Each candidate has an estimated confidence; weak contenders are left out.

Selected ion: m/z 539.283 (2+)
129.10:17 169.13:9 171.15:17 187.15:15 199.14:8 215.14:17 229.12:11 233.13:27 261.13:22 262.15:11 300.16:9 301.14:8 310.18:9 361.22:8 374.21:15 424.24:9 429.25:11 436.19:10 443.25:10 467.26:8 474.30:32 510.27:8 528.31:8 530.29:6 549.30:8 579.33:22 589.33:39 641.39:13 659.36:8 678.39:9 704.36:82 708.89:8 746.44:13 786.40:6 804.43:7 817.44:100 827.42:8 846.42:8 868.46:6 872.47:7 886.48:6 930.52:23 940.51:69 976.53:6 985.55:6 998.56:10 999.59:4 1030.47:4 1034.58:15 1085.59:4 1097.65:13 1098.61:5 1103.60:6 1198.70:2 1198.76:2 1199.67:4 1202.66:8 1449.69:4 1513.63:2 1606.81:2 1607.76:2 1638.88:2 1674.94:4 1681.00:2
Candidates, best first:
- M(+15.99)LLDDIVSR 0.99
Modified residues: oxidation on M1
Intensity explained: 43%
Cleavages seen: 7 of 8
Observed mass: 1076.551 Da
Residues the ladder does not order: S8-R9
Fragment ions: 229.12 [int. LD], 233.13 [a2], 261.13 [b2], 262.15 [y2], 361.22 [y3], 374.21 [b3], 474.30 [y4], 589.33 [y5], 704.36 [y6], 817.44 [y7], 930.52 [y8]

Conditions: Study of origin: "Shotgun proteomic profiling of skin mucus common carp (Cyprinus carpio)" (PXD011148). Derived from Cyprinus carpio. Experimental condition: material: skin mucus; treatment: Ichthyophthirius multifiliis exposure by cohabitation; time: 9 days post-exposure; group: exposed 9 days. The proteins were cleaved with trypsin. MS/MS acquired on TripleTOF 5600.